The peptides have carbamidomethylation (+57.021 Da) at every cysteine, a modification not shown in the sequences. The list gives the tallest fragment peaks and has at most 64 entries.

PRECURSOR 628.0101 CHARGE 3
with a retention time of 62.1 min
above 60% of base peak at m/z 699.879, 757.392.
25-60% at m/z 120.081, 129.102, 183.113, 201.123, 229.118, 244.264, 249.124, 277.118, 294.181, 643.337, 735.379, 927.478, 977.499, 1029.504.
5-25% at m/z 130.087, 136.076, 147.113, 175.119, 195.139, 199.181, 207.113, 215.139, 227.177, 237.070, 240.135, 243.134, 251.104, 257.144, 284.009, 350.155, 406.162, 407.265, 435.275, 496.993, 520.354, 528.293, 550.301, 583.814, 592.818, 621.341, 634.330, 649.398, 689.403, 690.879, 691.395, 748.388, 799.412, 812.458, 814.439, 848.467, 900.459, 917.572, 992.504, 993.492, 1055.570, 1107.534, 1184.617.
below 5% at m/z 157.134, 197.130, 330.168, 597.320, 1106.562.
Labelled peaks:
- 120.081: b2-NH3 2+
- 129.102: y1-H2O
- 130.087: y1-NH3
- 136.076: immonium Y
- 147.113: y1
- 197.130: internal-LT-H2O
- 199.181: internal-IL-CO
- 201.123: internal-LD-CO
- 215.139: internal-LT
- 227.177: internal-IL
- 229.118: internal-LD
- 243.134: internal-EI
- 294.181: y2
- 330.168: internal-DLT
- 407.265: y3
- 520.354: y4
- 528.293: y8 2+
- 583.814: y9-H2O 2+
- 592.818: y9 2+
- 634.330: y10-H2O 2+
- 643.337: y10 2+
- 649.398: y5
- 690.879: y11-H2O 2+
- 699.879: y11 2+
- 748.388: y12-H2O 2+
- 757.392: y12 2+
- 812.458: y6
- 927.478: y7
- 1055.570: y8
- 1184.617: y9
Suggested sequence: VRLDLTEKDYEILFK
Reliability: 0.90
Could also be: -
Mods: none
Chemical formula: C87H140N20O26
Mass error: -8.6 ppm
Explained intensity: 62%
Bonds covered: 12 of 14
Source protein: Gamma-glutamyl hydrolase (GGH, Q92820)
Taxon: Homo sapiens
Neutral mass: 1881.008 Da

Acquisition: In terms of species, the sample is from Homo sapiens. Note that fragmentation was by HCD.